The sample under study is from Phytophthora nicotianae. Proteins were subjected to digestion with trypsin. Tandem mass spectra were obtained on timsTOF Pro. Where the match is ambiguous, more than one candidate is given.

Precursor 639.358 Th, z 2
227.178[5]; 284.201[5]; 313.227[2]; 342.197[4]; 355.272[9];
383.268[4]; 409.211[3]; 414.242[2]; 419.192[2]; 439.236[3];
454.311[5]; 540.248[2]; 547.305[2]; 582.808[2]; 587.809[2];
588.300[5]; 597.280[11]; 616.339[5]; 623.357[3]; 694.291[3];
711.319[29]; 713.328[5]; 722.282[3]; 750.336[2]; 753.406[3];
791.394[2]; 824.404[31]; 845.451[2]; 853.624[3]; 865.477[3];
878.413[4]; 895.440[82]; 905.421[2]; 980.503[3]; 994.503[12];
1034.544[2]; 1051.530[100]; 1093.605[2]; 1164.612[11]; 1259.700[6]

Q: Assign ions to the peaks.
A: 409.211 = y3, 540.248 = y4, 597.280 = y5, 711.319 = y6, 824.404 = y7, 895.440 = y8, 994.503 = y9, 1051.530 = y10, 1164.612 = y11, 582.808 = y11(2+), 227.178 = b2, 284.201 = b3, 383.268 = b4, 454.311 = b5, 694.291 = y6-NH3, 878.413 = y8-NH3, 355.272 = a4

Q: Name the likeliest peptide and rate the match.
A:
  LLGVAINGMFDK (90%)

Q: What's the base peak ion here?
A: The ion observed at m/z 1051.530 is y10. It represents the last 10 residues (GVAINGMFDK), charge 1+.